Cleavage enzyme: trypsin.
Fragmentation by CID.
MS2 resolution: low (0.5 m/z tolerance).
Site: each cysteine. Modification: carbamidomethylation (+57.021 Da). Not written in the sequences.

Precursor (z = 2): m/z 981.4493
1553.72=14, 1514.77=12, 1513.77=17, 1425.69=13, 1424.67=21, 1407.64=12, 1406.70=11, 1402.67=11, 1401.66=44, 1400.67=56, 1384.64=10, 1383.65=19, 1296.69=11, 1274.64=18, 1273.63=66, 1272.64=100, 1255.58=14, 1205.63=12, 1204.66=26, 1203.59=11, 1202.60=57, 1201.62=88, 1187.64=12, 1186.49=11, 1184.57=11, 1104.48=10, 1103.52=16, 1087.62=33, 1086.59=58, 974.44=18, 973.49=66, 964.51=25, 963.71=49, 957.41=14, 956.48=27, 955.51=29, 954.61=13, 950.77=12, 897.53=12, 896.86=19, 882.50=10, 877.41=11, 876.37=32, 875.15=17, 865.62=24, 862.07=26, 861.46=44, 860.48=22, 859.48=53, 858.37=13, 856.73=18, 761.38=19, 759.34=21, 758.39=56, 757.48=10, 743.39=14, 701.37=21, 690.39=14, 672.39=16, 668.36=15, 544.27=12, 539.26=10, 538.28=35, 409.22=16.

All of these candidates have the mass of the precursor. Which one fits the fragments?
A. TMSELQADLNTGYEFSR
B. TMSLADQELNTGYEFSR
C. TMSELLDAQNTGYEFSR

Which one? A, TMSELQADLNTGYEFSR.

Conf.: almost certain
Labelled peaks: 409.22: y3, 538.28: y4, 701.37: y5, 758.39: y6, 859.48: y7, 973.49: y8, 1086.59: y9, 1201.62: y10, 1272.64: y11, 1400.67: y12, 1513.77: y13, 757.48: y13²⁺, 865.62: y15²⁺, 690.39: b6, 761.38: b7, 876.37: b8, 1103.52: b10, 1204.66: b11, 1424.67: b13, 1553.72: b14, 955.51: y8-H2O, 1184.57: y10-NH3, 1255.58: y11-NH3, 1383.65: y12-NH3, 544.27: b5-H2O, 672.39: b6-H2O, 743.39: b7-H2O, 858.37: b8-H2O, 1186.49: b11-H2O, 1187.64: b11-NH3, 1406.70: b13-H2O, 1407.64: b13-NH3, 539.26: y4 isotope, 759.34: y6 isotope, 860.48: y7 isotope, 877.41: b8 isotope, 974.44: y8 isotope, 1087.62: y9 isotope, 1104.48: b10 isotope, 1202.60: y10 isotope, 1205.63: b11 isotope, 1273.63: y11 isotope, 1384.64: y12-NH3 isotope, 1401.66: y12 isotope, 1425.69: b13 isotope, 1514.77: y13 isotope